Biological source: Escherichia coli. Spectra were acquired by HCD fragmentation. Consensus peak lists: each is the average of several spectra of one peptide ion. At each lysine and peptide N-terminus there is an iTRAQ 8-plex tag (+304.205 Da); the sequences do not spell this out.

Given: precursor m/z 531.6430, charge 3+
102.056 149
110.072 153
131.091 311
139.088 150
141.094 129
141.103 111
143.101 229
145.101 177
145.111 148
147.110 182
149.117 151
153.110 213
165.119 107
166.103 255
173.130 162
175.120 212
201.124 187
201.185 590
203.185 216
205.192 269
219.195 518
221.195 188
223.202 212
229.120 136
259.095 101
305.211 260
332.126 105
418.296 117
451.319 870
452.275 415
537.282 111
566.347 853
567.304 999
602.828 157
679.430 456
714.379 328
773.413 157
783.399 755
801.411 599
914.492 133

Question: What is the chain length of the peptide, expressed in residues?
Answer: A total of 8 residues.

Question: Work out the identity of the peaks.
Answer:
451.32 → y1 +K
566.35 → y2 +D
679.43 → y3 +L
452.28 → b1 +F
567.30 → b2 +D
714.38 → b3 +F
801.41 → b4 +S
914.49 → b5 +I
783.40 → b4-H2O
773.41 → a4
173.13 → int(SI-CO)
201.12 → int(SI)
229.12 → int(LD)
305.21 → cleaved tag

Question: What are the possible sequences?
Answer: FDFSILDK
Reliability: 99%

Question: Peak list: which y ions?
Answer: y1, y2 and y3.

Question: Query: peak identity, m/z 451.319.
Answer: The ion at m/z 451.319 is y1, corresponding to the last residue (K), charge 1+.